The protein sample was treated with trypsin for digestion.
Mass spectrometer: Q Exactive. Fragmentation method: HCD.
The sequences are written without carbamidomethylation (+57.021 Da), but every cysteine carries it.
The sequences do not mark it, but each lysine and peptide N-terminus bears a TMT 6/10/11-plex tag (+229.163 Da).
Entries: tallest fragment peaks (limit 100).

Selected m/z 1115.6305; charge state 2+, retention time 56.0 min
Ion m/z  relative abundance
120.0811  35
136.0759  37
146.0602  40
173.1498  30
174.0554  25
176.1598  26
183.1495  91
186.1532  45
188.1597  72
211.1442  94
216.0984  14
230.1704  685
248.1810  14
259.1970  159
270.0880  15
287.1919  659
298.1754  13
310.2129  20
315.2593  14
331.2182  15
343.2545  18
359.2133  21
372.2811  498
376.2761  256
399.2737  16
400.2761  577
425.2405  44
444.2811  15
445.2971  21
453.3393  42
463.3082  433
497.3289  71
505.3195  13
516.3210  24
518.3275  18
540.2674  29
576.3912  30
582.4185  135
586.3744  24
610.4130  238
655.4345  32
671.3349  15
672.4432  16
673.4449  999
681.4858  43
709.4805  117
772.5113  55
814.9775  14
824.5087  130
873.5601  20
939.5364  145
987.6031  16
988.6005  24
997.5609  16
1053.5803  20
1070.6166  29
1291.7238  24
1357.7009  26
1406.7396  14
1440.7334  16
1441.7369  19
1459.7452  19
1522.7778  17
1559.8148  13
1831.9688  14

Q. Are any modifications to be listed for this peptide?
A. Yes. On the peptide: oxidation to kynurenine on W10.

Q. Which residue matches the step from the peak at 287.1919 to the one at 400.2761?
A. A residue mass of 113.0841, that of leucine or isoleucine (L/I), matches the observed gap of 113.0842.

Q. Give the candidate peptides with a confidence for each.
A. GLPLVDDGGW[Trp->Kynurenin]NTVPISK [highly likely, 90%]

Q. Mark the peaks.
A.
- LP-CO internal, 183.15
- LP internal, 211.14
- NT internal, 216.10
- tag ion, 230.17
- a1, 259.20
- b1, 287.19
- TVP internal, 298.18
- PLV internal, 310.21
- a2, 372.28
- y1, 376.28
- b2, 400.28
- PLVD internal, 425.24
- y2-H2O, 445.30
- y2, 463.31
- b3, 497.33
- PLVDD internal, 540.27
- y3, 576.39
- a4, 582.42
- b4, 610.41
- y4-H2O, 655.43
- y4, 673.44
- a5, 681.49
- b5, 709.48
- y5, 772.51
- b6, 824.51
- y6, 873.56
- b7, 939.54
- y7, 987.60
- b9, 1053.58
- y10, 1291.72
- b11, 1357.70
- y11, 1406.74
- b12-H2O, 1440.73
- b12-H2O isotope, 1441.74

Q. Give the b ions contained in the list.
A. b1, b2, b3, b4, b5, b6, b7, b9 and b11.

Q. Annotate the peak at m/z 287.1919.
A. m/z 287.1919 is labelled b1, which refers to the first residue (G), charge 1+.